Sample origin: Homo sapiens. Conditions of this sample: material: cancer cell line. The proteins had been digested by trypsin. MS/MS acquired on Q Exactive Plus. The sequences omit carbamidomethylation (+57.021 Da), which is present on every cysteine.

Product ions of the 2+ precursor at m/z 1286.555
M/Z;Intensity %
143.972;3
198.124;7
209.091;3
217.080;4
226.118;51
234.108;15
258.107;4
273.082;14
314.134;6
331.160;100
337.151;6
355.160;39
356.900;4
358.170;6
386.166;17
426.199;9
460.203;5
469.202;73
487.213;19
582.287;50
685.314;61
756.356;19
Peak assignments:
234.108,y2 +QS
331.160,y3 +P
460.203,y4 +E
685.314,y6 +PQ
756.356,y7 +A
273.082,b2 +[+43.0058]-DN
386.166,b3 +L
487.213,b4 +T
217.080,y2-17
314.134,y3-17
469.202,b4-18
582.287,b5-18
358.170,a3
198.124,int(PQ-28)
226.118,int(PQ)
258.107,int(QE)
337.151,int(PQE-18)
355.160,int(PQE)
426.199,int(EAPQ)
Call: [+43.0058]-DNLTLWTADNAGEEGGEAPQEPQS - very low
Neutral mass: 2571.095 Da